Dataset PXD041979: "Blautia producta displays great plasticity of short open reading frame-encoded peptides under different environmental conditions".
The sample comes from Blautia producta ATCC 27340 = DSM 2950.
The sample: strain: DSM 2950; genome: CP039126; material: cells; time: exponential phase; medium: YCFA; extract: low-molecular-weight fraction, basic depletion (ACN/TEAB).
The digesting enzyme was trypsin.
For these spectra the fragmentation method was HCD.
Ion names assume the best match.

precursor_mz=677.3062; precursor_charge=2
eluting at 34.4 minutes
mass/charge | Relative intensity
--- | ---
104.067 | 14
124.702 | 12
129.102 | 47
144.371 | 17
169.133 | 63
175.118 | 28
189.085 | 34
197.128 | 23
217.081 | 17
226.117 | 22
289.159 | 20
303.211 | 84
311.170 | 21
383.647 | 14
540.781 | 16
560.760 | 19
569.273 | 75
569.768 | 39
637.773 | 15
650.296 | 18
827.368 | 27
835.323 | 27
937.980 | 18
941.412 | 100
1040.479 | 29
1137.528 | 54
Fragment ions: y1+ (175.118); y2+ (303.211); y6+ (827.368); y7+ (941.412); y8+ (1040.479); y9+ (1137.528); y9++ (569.273); b2+ (217.081); y9-NH3++ (560.760); a2+ (189.085); internal PV-CO (169.133); internal PV (197.128); internal PVN (311.170)
Peptide: SEPVNMDYDKR
Reliability: 99%
Elemental formula: C56H88N16O21S; Precursor error: -3.9 ppm; Share of listed intensity explained: 67%; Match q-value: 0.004; Protein match: YvlB/LiaX N-terminal domain-containing protein (GXM18_08180, A0ABX6J5U8); Species: Blautia producta; Measured neutral mass: 1352.598 Da; Residues whose order the peaks leave open: S1-E2, M6-D9